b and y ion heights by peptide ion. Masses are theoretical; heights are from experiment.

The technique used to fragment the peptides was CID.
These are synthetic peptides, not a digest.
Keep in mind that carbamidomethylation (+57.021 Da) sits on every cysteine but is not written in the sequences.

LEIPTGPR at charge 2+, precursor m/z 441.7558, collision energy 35
215.62	15	y4^2
243.13	64	b2
264.15	3	y5^2
320.69	17	y6^2
329.19	2	y3
356.22	45	b3
430.24	2	y4
527.29	100	y5
640.38	49	y6
769.42	2	y7

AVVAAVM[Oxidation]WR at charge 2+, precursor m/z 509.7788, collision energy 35
171.11	12	b2
175.12	4	y1
270.18	22	b3
339.67	2	y5^2
341.22	21	b4
361.20	19	y2
375.19	2	y6^2
412.26	39	b5
424.73	100	y7^2
474.26	1	y8^2
607.30	53	y4
658.36	15	b7
678.34	45	y5
749.38	47	y6
844.44	6	b8
848.44	22	y7

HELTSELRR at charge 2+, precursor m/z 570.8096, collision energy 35
175.12	43	y1
267.11	65	b2
380.19	17	b3
381.22	9	y6^2
437.76	74	y7^2
444.30	48	y3
481.24	17	b4
502.28	35	y8^2
660.38	17	y5
697.32	35	b6
761.43	35	y6
810.40	9	b7
874.51	43	y7
966.50	100	b8
1003.55	9	y8

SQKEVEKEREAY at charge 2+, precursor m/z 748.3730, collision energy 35
216.10	2	b2
344.19	5	b3
351.18	2	b6^2
473.24	28	b4
538.26	33	y4
557.80	11	b9^2
572.30	19	b5
576.78	2	y9^2
622.32	24	b10^2
640.83	92	y10^2
657.84	100	b11^2
667.30	54	y5
701.35	24	b6
704.86	3	y11^2
795.40	57	y6
829.44	9	b7
924.44	46	y7
958.48	9	b8
1023.51	49	y8
1114.59	2	b9
1152.55	44	y9
1280.65	16	y10

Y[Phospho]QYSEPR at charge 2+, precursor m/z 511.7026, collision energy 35
175.12	3	y1
272.17	68	y2
372.10	67	b2
390.19	1	y6^2
401.21	14	y3
488.25	46	y4
535.16	27	b3
622.19	8	b4
651.31	100	y5
751.23	32	b5

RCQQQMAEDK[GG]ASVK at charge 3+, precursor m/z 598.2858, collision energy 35
202.63	1	y4^2
223.10	2	b3^2
246.18	9	y2
287.13	26	b4^2
317.14	12	b2
323.70	20	y5^2
333.21	15	y3
351.16	37	b5^2
381.21	8	y6^2
404.25	34	y4
416.68	37	b6^2
445.20	30	b3
445.73	13	y7^2
452.20	29	b7^2
481.25	29	y8^2
516.72	12	b8^2
546.77	30	y9^2
573.26	25	b4
574.23	100	b9^2
610.80	5	y10^2
646.39	26	y5
674.83	5	y11^2
695.30	12	b10^2
701.31	79	b5
730.82	10	b11^2
761.42	62	y6
818.87	4	y13^2
823.87	33	b13^2
832.36	52	b6
890.46	83	y7
903.39	28	b7
961.49	55	y8
1032.43	14	b8
1092.54	18	y9
1147.46	8	b9

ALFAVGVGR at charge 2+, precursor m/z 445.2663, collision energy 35
175.12	2	y1
185.13	18	b2
232.14	17	y2
331.21	15	y3
332.20	19	b3
353.21	45	y7^2
388.23	100	y4
403.23	31	b4
409.75	4	y8^2
487.30	38	y5
502.30	74	b5
558.34	28	y6
559.32	22	b6
658.39	14	b7
705.40	61	y7
715.41	2	b8

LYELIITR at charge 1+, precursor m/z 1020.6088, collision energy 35
389.25	6	y3
406.20	55	b3
502.33	5	y4
519.28	53	b4
615.42	100	y5
632.37	32	b5
744.46	6	y6
745.45	8	b6
846.50	5	b7
907.52	7	y7

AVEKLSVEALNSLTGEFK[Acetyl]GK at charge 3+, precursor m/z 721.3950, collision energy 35
204.13	3	y2
300.16	2	b3
374.24	10	y3
404.71	3	y7^2
428.25	6	b4
428.74	2	b8^2
461.26	4	y8^2
464.26	8	b9^2
504.77	3	y9^2
520.80	7	b10^2
521.31	32	y4
541.33	6	b5
561.79	8	y10^2
577.82	7	b11^2
618.34	3	y11^2
621.34	44	b12^2
628.37	10	b6
650.35	24	y5
653.85	8	y12^2
677.88	34	b13^2
707.37	91	y6
727.43	6	b7
728.41	7	b14^2
756.92	7	b15^2
767.91	3	y14^2
808.42	100	y7
811.43	3	y15^2
821.44	25	b16^2
856.48	9	b8
867.97	1	y16^2
894.97	8	b17^2
921.50	19	y8
927.51	22	b9
932.01	2	y17^2
980.03	58	b18^2
996.54	3	y18^2
1008.54	27	y9
1040.60	16	b10
1122.58	10	y10
1154.64	8	b11
1241.67	4	b12

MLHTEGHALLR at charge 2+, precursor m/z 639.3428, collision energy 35
288.20	3	y2
382.19	16	b3
401.29	4	y3
439.20	2	b8^2
448.75	3	y8^2
472.32	7	y4
483.24	7	b4
495.74	2	b9^2
517.28	100	y9^2
552.29	10	b10^2
573.82	12	y10^2
609.38	11	y5
612.28	14	b5
666.40	26	y6
669.30	4	b6
795.45	23	y7
806.36	4	b7
877.40	4	b8
896.49	46	y8
990.48	3	b9
1033.55	5	y9
1103.57	5	b10

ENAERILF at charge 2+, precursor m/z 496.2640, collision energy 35
166.09	97	y1
244.09	5	b2
279.17	43	y2
300.64	5	b5^2
315.13	3	b3
357.18	9	b6^2
374.72	5	y6^2
392.25	7	y3
413.72	100	b7^2
431.74	5	y7^2
444.17	3	b4
548.36	19	y4
600.27	3	b5
677.40	16	y5
713.36	28	b6
748.44	22	y6
826.44	64	b7